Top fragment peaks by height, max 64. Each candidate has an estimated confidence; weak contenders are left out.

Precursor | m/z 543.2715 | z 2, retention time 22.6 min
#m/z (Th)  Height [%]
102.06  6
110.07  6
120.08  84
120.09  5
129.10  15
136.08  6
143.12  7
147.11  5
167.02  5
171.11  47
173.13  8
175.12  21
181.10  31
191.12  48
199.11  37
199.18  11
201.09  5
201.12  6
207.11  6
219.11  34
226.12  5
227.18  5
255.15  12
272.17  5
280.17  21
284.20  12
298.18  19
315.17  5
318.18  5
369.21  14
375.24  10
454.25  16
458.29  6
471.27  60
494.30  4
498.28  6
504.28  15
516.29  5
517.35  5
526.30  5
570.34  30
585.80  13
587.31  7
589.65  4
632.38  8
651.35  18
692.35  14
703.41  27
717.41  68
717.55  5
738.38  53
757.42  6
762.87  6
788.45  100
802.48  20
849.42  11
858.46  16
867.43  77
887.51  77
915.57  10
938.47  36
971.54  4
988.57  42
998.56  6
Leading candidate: FAESFETVR - near certain, 99%
Calculated mass: 1084.5189 Da
Error: +8.8 ppm
Share of listed intensity explained: 32%
Backbone bonds with an ion: 7 of 8
Source protein: MotB protein, putative (DVU_2228, Q729W9)
Annotated peaks:
imm(F) 120.08
y7 867.43
y6 738.38
a2 191.12
y8 938.47
b2 219.11
y1 175.12
y5 651.35
y4 504.28
y7-H2O 849.42
y3 375.24
imm(E) 102.06

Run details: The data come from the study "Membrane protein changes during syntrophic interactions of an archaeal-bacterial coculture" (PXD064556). Species in the dataset: Nitratidesulfovibrio vulgaris str. Hildenborough and Methanococcus maripaludis S2. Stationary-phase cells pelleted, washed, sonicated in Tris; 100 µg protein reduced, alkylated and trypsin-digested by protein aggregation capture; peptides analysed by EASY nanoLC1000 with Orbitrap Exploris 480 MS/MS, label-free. Proteins were proteolysed with trypsin. The spectra come from Orbitrap Exploris 480, and fragmentation was by HCD.